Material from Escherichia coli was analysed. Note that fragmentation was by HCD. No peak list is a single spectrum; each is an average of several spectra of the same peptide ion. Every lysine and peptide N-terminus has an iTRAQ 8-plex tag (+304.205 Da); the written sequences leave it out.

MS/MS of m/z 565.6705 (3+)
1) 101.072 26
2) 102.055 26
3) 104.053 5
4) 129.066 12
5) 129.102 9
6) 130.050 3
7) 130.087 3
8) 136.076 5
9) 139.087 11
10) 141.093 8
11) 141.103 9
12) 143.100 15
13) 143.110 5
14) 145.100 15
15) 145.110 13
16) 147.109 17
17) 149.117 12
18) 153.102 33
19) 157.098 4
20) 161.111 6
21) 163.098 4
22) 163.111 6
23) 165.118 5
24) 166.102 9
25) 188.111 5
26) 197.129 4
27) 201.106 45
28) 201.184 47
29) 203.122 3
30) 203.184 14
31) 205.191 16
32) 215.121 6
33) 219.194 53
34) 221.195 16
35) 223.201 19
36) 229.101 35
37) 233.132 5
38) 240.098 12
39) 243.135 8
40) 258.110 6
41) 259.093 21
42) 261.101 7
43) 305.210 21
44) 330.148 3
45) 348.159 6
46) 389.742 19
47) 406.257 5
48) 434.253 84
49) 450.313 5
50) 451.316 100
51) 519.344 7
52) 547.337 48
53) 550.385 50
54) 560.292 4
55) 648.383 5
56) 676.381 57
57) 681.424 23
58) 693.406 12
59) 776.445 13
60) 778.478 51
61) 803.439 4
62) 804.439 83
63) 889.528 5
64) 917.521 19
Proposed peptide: EIEQLPMVK (confidence 99%)
Chemical formula: C62[13C]14H131N17[15N]2O21S | Bonds covered: 8 of 8 | From protein: PTS system trehalose-specific EIIBC component (treB, P36672) | Protein positions: 47-55 | Residues the ladder does not order: none
Peaks accounted for:
451.316 y1+
434.253 b1+
804.439 b4+
676.381 b3+
778.478 y4+
550.385 y2+
547.337 b2+
201.106 internal-PM-CO
229.101 internal-PM
101.072 imm Q
102.055 imm E
681.424 y3+
305.210 intact tag
917.521 b5+
389.742 y4++
776.445 a4+
240.098 internal-EQ-H2O
243.135 internal-IE
519.344 a2+
258.110 internal-EQ
648.383 a3+
104.053 imm M
406.257 a1+
889.528 a5+